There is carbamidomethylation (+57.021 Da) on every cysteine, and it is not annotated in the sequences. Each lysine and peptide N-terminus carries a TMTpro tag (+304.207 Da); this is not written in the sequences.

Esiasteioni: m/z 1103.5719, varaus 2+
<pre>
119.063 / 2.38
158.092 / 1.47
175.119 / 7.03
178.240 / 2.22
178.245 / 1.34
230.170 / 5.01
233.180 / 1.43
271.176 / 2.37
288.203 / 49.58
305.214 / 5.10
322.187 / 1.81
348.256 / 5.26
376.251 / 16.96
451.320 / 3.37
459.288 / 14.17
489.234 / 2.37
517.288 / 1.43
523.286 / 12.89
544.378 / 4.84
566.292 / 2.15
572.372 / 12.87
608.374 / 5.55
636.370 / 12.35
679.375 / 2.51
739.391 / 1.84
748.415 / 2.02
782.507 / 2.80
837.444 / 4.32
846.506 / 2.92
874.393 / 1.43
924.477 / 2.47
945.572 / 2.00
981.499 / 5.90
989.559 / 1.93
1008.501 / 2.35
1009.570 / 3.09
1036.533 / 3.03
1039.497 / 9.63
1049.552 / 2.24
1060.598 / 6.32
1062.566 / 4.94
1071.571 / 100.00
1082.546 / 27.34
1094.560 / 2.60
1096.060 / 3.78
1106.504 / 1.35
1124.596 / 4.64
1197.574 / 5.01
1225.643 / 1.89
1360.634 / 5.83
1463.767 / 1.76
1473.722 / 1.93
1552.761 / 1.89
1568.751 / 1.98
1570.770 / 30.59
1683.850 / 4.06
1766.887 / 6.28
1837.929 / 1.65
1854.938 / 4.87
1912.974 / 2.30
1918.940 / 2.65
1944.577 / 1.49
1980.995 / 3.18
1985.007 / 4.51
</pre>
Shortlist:
* AM(+15.99)LPLYDTGSGTIYDLR: 99%
Error: -0.9 ppm | Intensity explained: 84% | Bonds covered: 14 of 16 | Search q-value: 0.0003 | Residues whose order the peaks leave open: G11-T12, Y14-D15
Labelled peaks: y1-NH3+ = 158.092, y1+ = 175.119, y2-NH3+ = 271.176, y2+ = 288.203, cleaved tag = 305.214, a1+ = 348.256, b1+ = 376.251, b2-CH4SO+ = 459.288, internal PLYD = 489.234, b2+ = 523.286, y4+ = 566.292, b3-CH4SO+ = 572.372, a3+ = 608.374, b3+ = 636.370, y5+ = 679.375, b5-CH4SO+ = 782.507, y7+ = 837.444, b5+ = 846.506, y8+ = 924.477, b6-CH4SO+ = 945.572, y9+ = 981.499, b6+ = 1009.570, b7-CH4SO+ = 1060.598, parent-CH4SO++ = 1071.571, y10+ = 1082.546, parent-H2O++ = 1094.560, b7+ = 1124.596, y11+ = 1197.574, b8+ = 1225.643, y12+ = 1360.634, b12-CH4SO+ = 1463.767, y13+ = 1473.722, y14-H2O+ = 1552.761, y14+ = 1570.770, y15+ = 1683.850, y16-CH4SO+ = 1766.887, b15-CH4SO+ = 1854.938, b15+ = 1918.940

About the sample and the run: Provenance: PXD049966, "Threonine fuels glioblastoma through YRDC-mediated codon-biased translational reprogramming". The biological source of the sample is Homo sapiens. Sample conditions: strain: GSC456; material: glioblastoma stem cells; health: glioblastoma; fraction: 04. Protein digestion was performed with trypsin. Mass spectrometer: Orbitrap Fusion Lumos. Fragmentation method: HCD.